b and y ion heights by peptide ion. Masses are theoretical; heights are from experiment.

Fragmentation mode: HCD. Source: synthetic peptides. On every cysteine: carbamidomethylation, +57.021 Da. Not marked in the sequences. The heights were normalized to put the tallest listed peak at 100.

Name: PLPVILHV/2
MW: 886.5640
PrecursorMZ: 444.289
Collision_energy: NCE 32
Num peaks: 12
211.144 44 b2
255.145 100 y2
308.197 1 b3
339.221 53 y6²⁺
368.229 34 y3
395.763 1 y7²⁺
407.265 3 b4
481.313 31 y4
520.349 2 b5
580.382 18 y5
677.434 72 y6
790.519 5 y7

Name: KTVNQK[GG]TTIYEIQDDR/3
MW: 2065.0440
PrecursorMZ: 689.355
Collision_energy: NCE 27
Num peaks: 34
175.119 9 y1
230.150 3 b2
290.146 18 y2
323.661 3 y5²⁺
329.218 7 b3
405.173 10 y3
407.233 2 b6²⁺
443.261 2 b4
457.756 3 b7²⁺
469.714 7 y7²⁺
508.280 9 b8²⁺
533.231 29 y4
564.822 9 b9²⁺
571.320 9 b5
646.315 46 y5
710.875 9 b11²⁺
748.373 2 y11²⁺
767.417 3 b12²⁺
775.358 52 y6
813.458 7 b6
831.446 1 b13²⁺
869.424 3 y13²⁺
888.960 1 b14²⁺
914.505 7 b7
918.958 1 y14²⁺
938.421 100 y7
969.482 3 y15²⁺
1015.553 10 b8
1051.505 22 y8
1128.637 9 b9
1152.553 12 y9
1253.601 6 y10
1291.700 1 b10
1420.743 2 b11

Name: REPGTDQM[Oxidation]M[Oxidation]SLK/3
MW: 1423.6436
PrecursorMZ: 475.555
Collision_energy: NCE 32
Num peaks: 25
147.113 47 y1
192.106 5 b3²⁺
220.616 1 b4²⁺
247.636 2 y4²⁺
260.197 14 y2
271.140 6 b5²⁺
286.151 100 b2
321.153 3 y5²⁺
328.654 7 b6²⁺
347.229 23 y3
383.204 6 b3
385.183 5 y6²⁺
392.683 5 b7²⁺
440.225 93 b4
442.696 3 y7²⁺
466.201 11 b8²⁺
493.220 1 y8²⁺
494.264 36 y4
541.273 39 b5
641.300 39 y5
656.300 57 b6
769.358 15 y6
784.358 15 b7
884.385 8 y7
931.394 4 b8

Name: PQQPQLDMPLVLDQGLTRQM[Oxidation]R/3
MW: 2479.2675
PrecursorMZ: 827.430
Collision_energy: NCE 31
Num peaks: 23
175.119 7 y1
226.119 100 b2
354.177 57 b3
451.230 1 b4
503.267 14 y8²⁺
560.780 1 y9²⁺
579.289 2 b5
617.322 1 y10²⁺
692.373 2 b6
771.925 14 y13²⁺
807.400 2 b7
837.445 26 y14²⁺
894.958 14 y15²⁺
938.440 2 b8
951.500 10 y16²⁺
1005.526 8 y8
1015.530 6 y17²⁺
1016.038 5 b18²⁺
1064.056 60 y18²⁺
1120.553 7 y9
1128.085 8 y19²⁺
1153.585 1 b20²⁺
1233.637 1 y10

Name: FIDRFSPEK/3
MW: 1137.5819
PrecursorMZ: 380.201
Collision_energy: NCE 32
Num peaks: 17
147.113 100 y1
187.108 3 y3²⁺
261.160 4 b2
266.648 2 b4²⁺
276.155 12 y2
373.208 42 y3
382.208 29 y6²⁺
439.722 67 y7²⁺
460.240 10 y4
496.264 69 y8²⁺
532.288 12 b4
607.309 5 y5
679.356 2 b5
763.410 2 y6
766.388 9 b6
863.441 10 b7
878.437 9 y7

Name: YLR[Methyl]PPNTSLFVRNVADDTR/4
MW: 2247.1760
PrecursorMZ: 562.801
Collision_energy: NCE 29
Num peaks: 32
175.119 2 y1
276.167 100 y2
378.214 6 b6²⁺
391.194 12 y3
428.737 8 b7²⁺
447.271 4 b3
472.253 5 b8²⁺
473.739 2 y8²⁺
506.221 10 y4
523.273 13 y9²⁺
528.795 4 b9²⁺
577.258 10 y5
596.807 48 y10²⁺
601.311 3 y16³⁺
653.349 42 y11²⁺
658.017 79 y17³⁺
658.346 94 b17³⁺
676.326 2 y6
695.711 43 y18³⁺
696.865 28 y12²⁺
747.389 17 y13²⁺
755.420 17 b6
786.936 4 b13²⁺
790.369 4 y7
804.410 4 y14²⁺
852.937 2 y15²⁺
856.468 4 b7
901.463 2 y16²⁺
929.502 8 b16²⁺
943.500 5 b8
1045.538 1 y9
1056.584 1 b9

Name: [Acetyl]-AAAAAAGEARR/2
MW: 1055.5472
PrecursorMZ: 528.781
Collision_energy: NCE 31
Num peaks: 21
175.119 55 y1
185.092 72 b2
256.129 100 b3
294.664 5 y5²⁺
327.166 82 b4
330.183 9 y6²⁺
331.220 2 y2
365.701 8 y7²⁺
398.203 19 b5
401.220 17 y8²⁺
402.257 16 y3
436.738 24 y9²⁺
469.241 8 b6
472.257 18 y10²⁺
526.262 2 b7
531.300 1 y4
588.321 8 y5
659.358 7 y6
730.395 8 y7
801.433 6 y8
882.443 3 b10

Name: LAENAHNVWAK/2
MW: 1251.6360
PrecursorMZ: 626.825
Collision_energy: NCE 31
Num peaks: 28
147.113 47 y1
185.128 58 b2
218.150 58 y2
314.171 14 b3
375.680 1 b7²⁺
377.703 9 y6²⁺
404.229 41 y3
413.222 7 y7²⁺
425.214 1 b8²⁺
428.214 8 b4
470.243 30 y8²⁺
499.251 10 b5
503.298 15 y4
518.254 4 b9²⁺
534.765 67 y9²⁺
553.773 7 b10²⁺
570.283 100 y10²⁺
617.341 34 y5
636.310 16 b6
750.353 24 b7
754.399 64 y6
825.437 33 y7
849.421 46 b8
939.480 42 y8
1035.501 22 b9
1068.522 43 y9
1106.538 19 b10
1139.559 13 y10

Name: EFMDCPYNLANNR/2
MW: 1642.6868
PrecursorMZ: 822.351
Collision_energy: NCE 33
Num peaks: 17
175.119 5 y1
277.118 26 b2
289.162 6 y2
403.205 13 y3
408.159 2 b3
474.242 26 y4
481.246 7 y8²⁺
523.186 3 b4
561.261 6 y9²⁺
587.326 17 y5
683.216 2 b5
701.369 20 y6
864.432 13 y7
961.485 100 y8
1121.516 27 y9
1236.543 25 y10
1367.583 10 y11

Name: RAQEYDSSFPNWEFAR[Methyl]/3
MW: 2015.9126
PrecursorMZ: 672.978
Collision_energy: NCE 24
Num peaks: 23
189.135 2 y1
260.172 2 y2
356.204 2 b3
361.685 2 y5²⁺
382.172 5 b6²⁺
407.240 7 y3
425.688 2 b7²⁺
467.233 100 y7²⁺
469.204 2 b8²⁺
485.247 4 b4
536.283 13 y4
540.767 15 y8²⁺
648.310 4 b5
722.362 13 y5
741.326 2 b12²⁺
763.337 6 b6
836.405 11 y6
850.369 4 b7
933.458 73 y7
937.401 29 b8
1080.526 3 y8
1084.469 48 b9
1295.565 2 b11

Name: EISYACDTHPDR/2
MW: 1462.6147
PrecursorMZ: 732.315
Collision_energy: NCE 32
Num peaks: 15
175.119 66 y1
243.134 23 b2
330.166 7 b3
387.199 100 y3
450.685 6 y7²⁺
486.204 28 y8²⁺
524.258 18 y4
567.735 9 y9²⁺
611.251 47 y10²⁺
625.305 54 y5
740.332 36 y6
900.363 71 y7
971.400 90 y8
1134.463 33 y9
1221.495 94 y10

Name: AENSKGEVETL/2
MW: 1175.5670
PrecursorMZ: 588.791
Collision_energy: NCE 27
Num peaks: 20
132.102 31 y1
201.087 36 b2
233.150 100 y2
315.130 4 b3
358.664 1 b7²⁺
362.192 8 y3
402.162 5 b4
408.198 4 b8²⁺
461.261 2 y4
472.720 21 b9²⁺
523.243 31 b10²⁺
530.257 5 b5
587.278 2 b6
716.321 21 b7
775.420 4 y7
815.389 40 b8
862.452 8 y8
944.432 82 b9
976.495 28 y9
1045.480 23 b10

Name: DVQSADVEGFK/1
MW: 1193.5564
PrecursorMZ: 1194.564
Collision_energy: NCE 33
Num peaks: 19
147.113 18 y1
215.103 31 b2
294.181 14 y2
343.161 62 b3
351.203 78 y3
430.193 30 b4
480.245 100 y4
501.230 19 b5
579.314 85 y5
616.257 59 b6
694.341 56 y6
715.326 21 b7
765.378 25 y7
844.368 10 b8
852.410 45 y8
901.390 6 b9
980.468 14 y9
1048.458 5 b10
1079.537 17 y10

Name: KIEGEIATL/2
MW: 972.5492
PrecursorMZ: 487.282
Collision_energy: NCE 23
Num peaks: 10
132.102 45 y1
233.150 64 y2
304.187 7 y3
417.271 3 y4
421.735 22 b8²⁺
557.293 12 b5
603.335 2 y6
670.377 29 b6
741.414 100 b7
842.462 79 b8